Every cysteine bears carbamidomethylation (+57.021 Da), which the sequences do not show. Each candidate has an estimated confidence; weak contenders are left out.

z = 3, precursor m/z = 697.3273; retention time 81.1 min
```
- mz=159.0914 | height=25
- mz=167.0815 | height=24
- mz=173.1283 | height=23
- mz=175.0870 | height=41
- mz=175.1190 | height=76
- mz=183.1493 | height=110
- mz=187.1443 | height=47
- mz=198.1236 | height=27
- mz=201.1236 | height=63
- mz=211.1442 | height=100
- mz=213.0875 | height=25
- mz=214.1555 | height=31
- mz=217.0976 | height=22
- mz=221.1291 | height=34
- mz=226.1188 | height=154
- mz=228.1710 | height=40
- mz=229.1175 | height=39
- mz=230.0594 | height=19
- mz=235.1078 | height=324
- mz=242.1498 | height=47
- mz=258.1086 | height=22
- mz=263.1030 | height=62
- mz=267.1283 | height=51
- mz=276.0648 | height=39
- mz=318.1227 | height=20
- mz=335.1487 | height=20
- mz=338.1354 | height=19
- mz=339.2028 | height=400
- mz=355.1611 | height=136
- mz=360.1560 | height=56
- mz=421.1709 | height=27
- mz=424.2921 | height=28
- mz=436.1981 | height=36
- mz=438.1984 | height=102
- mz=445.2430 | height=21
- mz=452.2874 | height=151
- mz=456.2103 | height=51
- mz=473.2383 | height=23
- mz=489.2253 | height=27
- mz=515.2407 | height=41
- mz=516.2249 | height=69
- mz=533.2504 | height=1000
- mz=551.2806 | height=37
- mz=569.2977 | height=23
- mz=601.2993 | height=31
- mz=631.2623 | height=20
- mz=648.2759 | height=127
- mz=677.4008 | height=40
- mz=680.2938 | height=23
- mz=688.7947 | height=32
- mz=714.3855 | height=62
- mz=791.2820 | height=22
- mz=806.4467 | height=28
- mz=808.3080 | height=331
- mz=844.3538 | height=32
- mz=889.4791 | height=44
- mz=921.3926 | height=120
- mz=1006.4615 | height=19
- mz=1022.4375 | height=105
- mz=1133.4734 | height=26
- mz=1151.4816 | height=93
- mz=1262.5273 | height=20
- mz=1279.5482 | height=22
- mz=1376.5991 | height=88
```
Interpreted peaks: 175.1190 y(1), 183.1493 PL-CO internal, 198.1236 PQ-CO internal, 211.1442 PL internal, 213.0875 DP internal, 214.1555 LQ-CO internal, 226.1188 PQ internal, 235.1078 a(2), 242.1498 LQ internal, 258.1086 QE internal, 263.1030 b(2), 267.1283 y(4) 2+, 276.0648 CD internal, 318.1227 y(2)-NH3, 335.1487 y(2), 339.2028 PLQ internal, 355.1611 PQE internal, 360.1560 b(3), 436.1981 y(3), 445.2430 a(4), 452.2874 PLQL internal, 456.2103 PQET internal, 473.2383 b(4), 515.2407 y(4)-H2O, 516.2249 y(4)-NH3, 533.2504 y(4), 601.2993 b(5), 648.2759 y(5), 677.4008 PLQLPQ internal, 680.2938 y(11)-NH3 2+, 688.7947 y(11) 2+, 714.3855 b(6), 791.2820 y(6)-NH3, 808.3080 y(6), 921.3926 y(7), 1022.4375 y(8), 1133.4734 y(9)-H2O, 1151.4816 y(9), 1262.5273 y(10)-NH3, 1279.5482 y(10), 1376.5991 y(11)
First choice: DFPLQLPQETLCDPTCR, 99%
Formula: C89H140N24O30S2; Calculated mass: 2088.9609 Da; Matched intensity: 84%; Species: Dreissena polymorpha; Measured neutral mass: 2088.960 Da

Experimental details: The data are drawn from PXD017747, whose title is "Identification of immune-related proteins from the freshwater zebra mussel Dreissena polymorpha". The origin of the sample is Dreissena polymorpha. Protease: trypsin. Data were collected on Q Exactive HF.